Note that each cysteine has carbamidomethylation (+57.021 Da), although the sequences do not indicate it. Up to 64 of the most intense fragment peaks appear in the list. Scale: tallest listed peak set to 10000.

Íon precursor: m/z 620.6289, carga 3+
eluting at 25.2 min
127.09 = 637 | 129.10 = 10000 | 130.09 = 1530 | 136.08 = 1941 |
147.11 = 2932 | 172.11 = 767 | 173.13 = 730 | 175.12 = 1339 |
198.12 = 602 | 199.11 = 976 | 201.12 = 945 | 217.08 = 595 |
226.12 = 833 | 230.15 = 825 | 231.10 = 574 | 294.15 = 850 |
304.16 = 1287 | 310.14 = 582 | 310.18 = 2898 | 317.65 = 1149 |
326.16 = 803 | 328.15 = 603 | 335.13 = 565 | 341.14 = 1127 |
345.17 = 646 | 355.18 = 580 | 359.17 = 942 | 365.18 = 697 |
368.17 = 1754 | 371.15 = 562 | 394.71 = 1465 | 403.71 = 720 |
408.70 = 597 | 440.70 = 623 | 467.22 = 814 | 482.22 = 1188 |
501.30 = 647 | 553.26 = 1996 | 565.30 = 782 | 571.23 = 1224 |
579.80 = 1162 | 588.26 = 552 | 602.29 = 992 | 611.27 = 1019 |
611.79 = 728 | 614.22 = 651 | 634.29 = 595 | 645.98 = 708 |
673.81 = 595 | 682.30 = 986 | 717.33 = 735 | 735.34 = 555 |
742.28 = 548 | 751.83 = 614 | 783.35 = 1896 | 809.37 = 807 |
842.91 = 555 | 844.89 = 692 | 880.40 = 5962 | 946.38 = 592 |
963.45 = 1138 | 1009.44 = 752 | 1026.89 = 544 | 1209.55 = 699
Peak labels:
147.11	y1 +K
310.18	y2 +Y
482.22	y4 +GD
553.26	y5 +A
682.30	y6 +E
783.35	y7 +T
880.40	y8 +P
440.70	y8^2
1009.44	y9 +E
1209.55	y11 +TV
673.81	y12^2 +H
809.37	y15^2 +DGV
844.89	y16^2 +A
172.11	b1 +(carb)-K
326.16	b6^2
129.10	y1-H2O
130.09	y1-NH3
226.12	b2-NH3
341.14	b3-NH3
634.29	b6-NH3
317.65	b6-NH3^2
735.34	b7-NH3
368.17	b7-NH3^2
963.45	b9-NH3
173.13	int(TV-CO)
199.11	int(PT)
201.12	int(TV)
231.10	int(TE)
310.14	int(EPT-H2O)
328.15	int(EPT)
467.22	int(HTVE)
571.23	int(PTEAGD)
136.08	immonium Y
Peptide: (carb)-KADGVHTVEPTEAGDYK 99%
Mods: carbamylation on the N-terminus; Elemental formula: C79H122N22O30; Theoretical neutral mass: 1858.8697 Da; Matched intensity: 68%; Bonds covered: 12 of 16; Protein match: Transmembrane emp24 domain-containing protein 1 (TMED1, Q13445); Protein positions: 88-104; Organism: Homo sapiens; Observed mass: 1858.865 Da

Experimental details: Sample organism: Homo sapiens. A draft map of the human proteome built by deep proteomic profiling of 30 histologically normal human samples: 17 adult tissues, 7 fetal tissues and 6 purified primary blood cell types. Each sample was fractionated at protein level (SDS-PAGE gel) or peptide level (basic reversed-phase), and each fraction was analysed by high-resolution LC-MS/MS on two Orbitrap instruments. Experimental condition: clinical group: histologically normal; time: fetal; material: testis; extract: basic reversed-phase peptide fractionation; method: basic reversed-phase fractionation, LTQ Orbitrap Elite; fraction: 03. Proteolytic enzyme: trypsin. Tandem mass spectra were obtained by HCD.